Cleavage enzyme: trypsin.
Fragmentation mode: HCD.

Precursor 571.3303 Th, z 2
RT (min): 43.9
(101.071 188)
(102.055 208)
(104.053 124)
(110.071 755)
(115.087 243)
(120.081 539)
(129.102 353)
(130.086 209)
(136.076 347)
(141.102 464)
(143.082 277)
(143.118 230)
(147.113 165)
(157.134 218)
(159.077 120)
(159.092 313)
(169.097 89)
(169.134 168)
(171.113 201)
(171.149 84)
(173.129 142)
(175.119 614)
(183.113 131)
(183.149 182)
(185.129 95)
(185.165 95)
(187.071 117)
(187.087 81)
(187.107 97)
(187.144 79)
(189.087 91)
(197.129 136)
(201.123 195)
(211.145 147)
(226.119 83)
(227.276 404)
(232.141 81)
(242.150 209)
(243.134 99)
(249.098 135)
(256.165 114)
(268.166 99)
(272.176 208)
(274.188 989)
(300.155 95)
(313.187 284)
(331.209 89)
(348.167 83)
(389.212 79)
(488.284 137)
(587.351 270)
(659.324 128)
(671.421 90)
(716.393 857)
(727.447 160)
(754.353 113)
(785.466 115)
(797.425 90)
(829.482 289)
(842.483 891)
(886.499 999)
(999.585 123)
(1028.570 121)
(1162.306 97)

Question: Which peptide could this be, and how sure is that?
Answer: AALGIEVVDVR
P(correct): 90%

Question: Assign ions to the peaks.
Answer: Imm-E at 102.055, a(2) at 115.087, b(2) at 143.082, y(1) at 175.119, internal ALG at 242.150, b(3) at 256.165, y(2) at 274.188, internal GIE at 300.155, b(4) at 313.187, y(3) at 389.212, y(4) at 488.284, y(5) at 587.351, y(6) at 716.393, y(7) at 829.482, y(8) at 886.499, y(9) at 999.585

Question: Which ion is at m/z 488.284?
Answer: The ion y(4) accounts for m/z 488.284: the last 4 residues (VDVR), charge 1+.

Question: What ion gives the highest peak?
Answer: m/z 886.499 is assigned as y(8), that is, the last 8 residues (GIEVVDVR), charge 1+.

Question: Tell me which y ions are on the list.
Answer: y1, y2, y3, y4, y5, y6, y7, y8 and y9.